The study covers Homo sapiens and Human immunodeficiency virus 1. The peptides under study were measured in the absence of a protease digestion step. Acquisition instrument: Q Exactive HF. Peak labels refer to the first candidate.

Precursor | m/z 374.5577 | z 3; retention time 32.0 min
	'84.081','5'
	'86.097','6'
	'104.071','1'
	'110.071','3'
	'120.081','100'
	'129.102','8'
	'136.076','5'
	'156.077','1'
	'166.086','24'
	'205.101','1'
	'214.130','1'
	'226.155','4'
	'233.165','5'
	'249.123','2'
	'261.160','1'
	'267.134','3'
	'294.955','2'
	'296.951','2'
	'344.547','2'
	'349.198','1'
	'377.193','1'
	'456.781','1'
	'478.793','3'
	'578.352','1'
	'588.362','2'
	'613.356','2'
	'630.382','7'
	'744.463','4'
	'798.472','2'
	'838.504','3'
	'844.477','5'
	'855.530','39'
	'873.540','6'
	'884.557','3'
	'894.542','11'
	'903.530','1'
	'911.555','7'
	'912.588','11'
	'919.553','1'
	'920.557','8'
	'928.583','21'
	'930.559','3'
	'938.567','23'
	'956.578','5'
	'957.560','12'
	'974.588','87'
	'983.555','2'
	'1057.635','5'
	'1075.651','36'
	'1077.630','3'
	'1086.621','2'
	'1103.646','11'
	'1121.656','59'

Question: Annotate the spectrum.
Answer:
mz,ion
166.09,y1 +F
267.13,y2 +T
974.59,y8
261.16,b2 +FL
630.38,b5 +RGR
855.53,b7 +PK
956.58,b8 +T
478.79,b8++
249.12,y2-H2O
844.48,y7-NH3
957.56,y8-NH3
613.36,b5-NH3
838.50,b7-NH3
938.57,b8-H2O
233.17,a2
928.58,a8
1121.66,prec
214.13,internal RG
226.16,internal PK
84.08,imm. K-NH3
86.10,imm. L/I
120.08,imm. F

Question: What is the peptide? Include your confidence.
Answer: FLRGRPKTF
Confidence: confident, 99%

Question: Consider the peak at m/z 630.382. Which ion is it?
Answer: m/z 630.382 corresponds to b5, i.e. the first 5 residues (FLRGR), charge 1+.

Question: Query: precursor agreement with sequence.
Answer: By calculation the m/z is 374.5575, which means an error of +0.6 ppm.